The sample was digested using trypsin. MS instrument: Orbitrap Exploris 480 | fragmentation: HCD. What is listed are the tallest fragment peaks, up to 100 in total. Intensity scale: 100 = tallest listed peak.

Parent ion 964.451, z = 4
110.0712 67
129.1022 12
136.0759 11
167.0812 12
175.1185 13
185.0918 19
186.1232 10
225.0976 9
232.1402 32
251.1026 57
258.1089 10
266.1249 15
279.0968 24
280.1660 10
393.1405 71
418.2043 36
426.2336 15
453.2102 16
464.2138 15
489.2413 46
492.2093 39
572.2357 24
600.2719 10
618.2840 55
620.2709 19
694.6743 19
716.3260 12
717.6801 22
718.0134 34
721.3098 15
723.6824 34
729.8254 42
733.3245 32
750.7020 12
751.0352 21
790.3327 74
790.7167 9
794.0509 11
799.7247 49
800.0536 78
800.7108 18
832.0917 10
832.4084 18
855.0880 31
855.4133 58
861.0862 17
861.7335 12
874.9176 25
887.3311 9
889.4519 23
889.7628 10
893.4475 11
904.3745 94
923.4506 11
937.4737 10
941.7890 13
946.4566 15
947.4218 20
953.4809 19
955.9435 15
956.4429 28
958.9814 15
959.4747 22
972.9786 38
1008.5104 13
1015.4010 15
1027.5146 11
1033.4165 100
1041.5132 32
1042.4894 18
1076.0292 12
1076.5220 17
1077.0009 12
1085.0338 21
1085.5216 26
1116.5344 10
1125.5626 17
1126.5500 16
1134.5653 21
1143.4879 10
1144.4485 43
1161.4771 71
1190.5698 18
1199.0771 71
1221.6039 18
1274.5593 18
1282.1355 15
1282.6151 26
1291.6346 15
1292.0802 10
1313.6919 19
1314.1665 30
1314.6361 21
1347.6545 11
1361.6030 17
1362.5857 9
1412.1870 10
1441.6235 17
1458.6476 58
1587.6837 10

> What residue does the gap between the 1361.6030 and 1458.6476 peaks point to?
A residue mass of 97.0528, that of proline (P), matches the observed gap of 97.0446.

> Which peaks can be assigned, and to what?
m/z 175.12: y1 +R
m/z 232.14: y2 +G
m/z 418.20: y4 +GE
m/z 489.24: y5 +A
m/z 618.28: y6 +E
m/z 790.33: y8 +GD
m/z 904.37: y9 +N
m/z 1033.42: y10 +E
m/z 1161.48: y11 +Q
m/z 1274.56: y12 +I
m/z 1361.60: y13 +S
m/z 1458.65: y14 +P
m/z 729.83: y14^2+
m/z 1587.68: y15 +E
m/z 279.10: b2 +DY
m/z 393.14: b3 +N
m/z 492.21: b4 +V
m/z 620.27: b5 +Q
m/z 1008.51: b8 +IKF
m/z 874.92: b14^2+
m/z 923.45: b15^2+ +P
m/z 972.98: b16^2+ +V
m/z 1041.51: b17^2+ +H
m/z 694.67: b17^3+
m/z 1085.03: b18^2+ +S
m/z 723.68: b18^3+
m/z 1134.57: b19^2+ +V
m/z 1199.08: b20^2+ +E
m/z 799.72: b20^3+
m/z 861.09: b22^3+ +PS
m/z 1347.65: b23^2+ +I
m/z 600.27: y6-H2O
m/z 1015.40: y10-H2O
m/z 1144.45: y11-NH3
m/z 572.24: y11-H2O^2+
m/z 1441.62: y14-NH3
m/z 721.31: y14-NH3^2+
m/z 947.42: y18-NH3^2+
m/z 716.33: b6-NH3
m/z 1076.03: b18-H2O^2+
m/z 1076.52: b18-NH3^2+
m/z 1125.56: b19-H2O^2+
m/z 1190.57: b20-NH3^2+
m/z 1282.62: b22-NH3^2+
m/z 251.10: a2
m/z 464.21: a4
m/z 167.08: PS-H2O internal
m/z 185.09: PS internal
m/z 225.10: HS internal
m/z 258.11: QE internal
m/z 426.23: PSIQ internal
m/z 453.21: HSVE internal
m/z 110.07: imm. H
m/z 136.08: imm. Y
m/z 800.05: b20^3+ isotope

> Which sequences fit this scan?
{"DYNVQIKFPDREENPVHSVEPSIQENGDEAGEGR": "secure"}